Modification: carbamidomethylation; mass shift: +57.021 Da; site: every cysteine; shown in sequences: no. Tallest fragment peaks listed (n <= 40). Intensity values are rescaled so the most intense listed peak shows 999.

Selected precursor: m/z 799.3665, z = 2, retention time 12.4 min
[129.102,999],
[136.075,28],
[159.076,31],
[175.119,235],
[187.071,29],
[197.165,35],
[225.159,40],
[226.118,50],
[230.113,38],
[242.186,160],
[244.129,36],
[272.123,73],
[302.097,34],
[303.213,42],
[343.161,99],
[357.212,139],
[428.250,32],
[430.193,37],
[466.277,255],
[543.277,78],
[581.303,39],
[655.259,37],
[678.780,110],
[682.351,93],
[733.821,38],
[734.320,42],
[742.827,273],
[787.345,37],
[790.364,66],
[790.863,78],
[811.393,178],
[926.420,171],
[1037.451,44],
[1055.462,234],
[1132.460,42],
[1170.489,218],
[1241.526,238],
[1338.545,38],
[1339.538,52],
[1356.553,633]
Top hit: LKDADEDETDYKR
How sure: high, 99%
Elemental formula: C66H104N18O28
Theoretical neutral mass: 1596.7267 Da
Explained intensity: 74%
Bond coverage: 12 of 12
From protein: Pyrophosphate--fructose 6-phosphate 1-phosphotransferase (pfp, A3DCA6)
Position in protein: 84-96
Neutral mass: 1596.718 Da
Assignments: 136.075 = immonium Y, 159.076 = internal DA-CO, 175.119 = y1, 187.071 = internal DA, 225.159 = b2-NH3, 242.186 = b2, 244.129 = internal KD, 302.097 = internal DAD, 303.213 = y2, 357.212 = b3, 428.250 = b4, 430.193 = internal KDAD, 466.277 = y3, 543.277 = b5, 581.303 = y4, 678.780 = y11^2, 682.351 = y5, 733.821 = y12-H2O^2, 734.320 = y12-NH3^2, 742.827 = y12^2, 787.345 = b7, 790.364 = precursor-H2O^2, 790.863 = precursor-NH3^2, 811.393 = y6, 926.420 = y7, 1037.451 = y8-H2O, 1055.462 = y8, 1132.460 = b10, 1170.489 = y9, 1241.526 = y10, 1338.545 = y11-H2O, 1339.538 = y11-NH3, 1356.553 = y11

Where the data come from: Sample details: organism: SEM1b microbial consortium (Ruminiclostridium thermocellum, Coprothermobacter proteolyticus, Methanothermobacter thermautotrophicus and others); material: cells from culture; medium: spruce cellulose medium; time: 18 h. The peptides result from digestion with trypsin. Tandem mass spectra were obtained on Q Exactive by means of HCD fragmentation.